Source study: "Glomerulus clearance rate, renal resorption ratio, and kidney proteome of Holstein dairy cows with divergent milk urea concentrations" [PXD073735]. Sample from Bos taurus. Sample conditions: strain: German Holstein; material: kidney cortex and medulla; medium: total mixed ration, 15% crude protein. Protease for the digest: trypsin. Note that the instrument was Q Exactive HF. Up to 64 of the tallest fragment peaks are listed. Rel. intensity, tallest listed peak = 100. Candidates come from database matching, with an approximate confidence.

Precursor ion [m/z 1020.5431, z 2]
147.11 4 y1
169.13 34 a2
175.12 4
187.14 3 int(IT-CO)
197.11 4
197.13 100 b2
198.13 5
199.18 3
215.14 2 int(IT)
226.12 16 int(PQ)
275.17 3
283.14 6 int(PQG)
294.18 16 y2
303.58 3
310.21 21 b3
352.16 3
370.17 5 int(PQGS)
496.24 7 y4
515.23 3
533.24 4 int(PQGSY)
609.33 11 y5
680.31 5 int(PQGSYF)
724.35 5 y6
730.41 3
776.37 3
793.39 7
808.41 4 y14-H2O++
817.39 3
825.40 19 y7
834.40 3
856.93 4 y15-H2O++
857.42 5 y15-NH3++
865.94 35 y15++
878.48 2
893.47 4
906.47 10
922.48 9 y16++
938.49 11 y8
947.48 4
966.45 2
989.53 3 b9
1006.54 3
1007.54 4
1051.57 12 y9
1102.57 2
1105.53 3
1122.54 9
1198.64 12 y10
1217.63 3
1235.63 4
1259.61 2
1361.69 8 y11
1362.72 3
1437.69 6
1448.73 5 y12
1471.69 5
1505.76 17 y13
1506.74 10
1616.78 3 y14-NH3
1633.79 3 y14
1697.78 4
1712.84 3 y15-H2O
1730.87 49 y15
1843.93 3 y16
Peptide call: PVIPQGSYFLITDISDFK
How sure: 99%
Runners-up: none close
Molecular formula: C97H146N20O28
Observed mass: 2039.072 Da
Stretches of unproven order: P1-V2, S15-D16